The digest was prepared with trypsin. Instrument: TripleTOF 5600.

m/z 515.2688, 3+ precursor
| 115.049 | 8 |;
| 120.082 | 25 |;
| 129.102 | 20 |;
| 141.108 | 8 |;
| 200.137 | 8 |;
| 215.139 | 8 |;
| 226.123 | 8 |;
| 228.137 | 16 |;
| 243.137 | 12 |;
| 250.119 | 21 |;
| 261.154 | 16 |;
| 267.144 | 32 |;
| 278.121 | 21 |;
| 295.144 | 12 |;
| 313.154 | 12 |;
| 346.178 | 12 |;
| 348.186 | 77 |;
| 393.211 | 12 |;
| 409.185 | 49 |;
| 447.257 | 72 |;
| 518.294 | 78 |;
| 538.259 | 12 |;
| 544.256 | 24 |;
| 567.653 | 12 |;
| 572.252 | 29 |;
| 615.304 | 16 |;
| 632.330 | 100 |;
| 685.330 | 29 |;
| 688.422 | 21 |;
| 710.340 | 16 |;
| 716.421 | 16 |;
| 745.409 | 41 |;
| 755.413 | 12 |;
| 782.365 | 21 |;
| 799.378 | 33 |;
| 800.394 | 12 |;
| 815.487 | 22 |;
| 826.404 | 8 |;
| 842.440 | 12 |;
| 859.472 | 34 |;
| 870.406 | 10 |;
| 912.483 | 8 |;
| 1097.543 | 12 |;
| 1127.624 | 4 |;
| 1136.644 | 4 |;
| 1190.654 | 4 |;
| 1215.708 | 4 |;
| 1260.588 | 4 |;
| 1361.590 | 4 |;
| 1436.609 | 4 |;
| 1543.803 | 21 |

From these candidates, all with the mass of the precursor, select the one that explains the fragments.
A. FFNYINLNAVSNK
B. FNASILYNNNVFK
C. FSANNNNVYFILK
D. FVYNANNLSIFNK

Pick A, FFNYINLNAVSNK. In terms of matched b and y ions, the counts are 13 for A, 0 for B, 0 for C and 1 for D.

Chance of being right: 0.99
Interpreted peaks: 261.154 [y2]; 348.186 [y3]; 447.257 [y4]; 518.294 [y5]; 632.330 [y6]; 745.409 [y7]; 859.472 [y8]; 295.144 [b2]; 409.185 [b3]; 572.252 [b4]; 685.330 [b5]; 799.378 [b6]; 1097.543 [b9]; 129.102 [y1-H2O]; 615.304 [y6-NH3]; 842.440 [y8-NH3]; 782.365 [b6-NH3]; 267.144 [a2]; 544.256 [a4]; 120.082 [immonium F]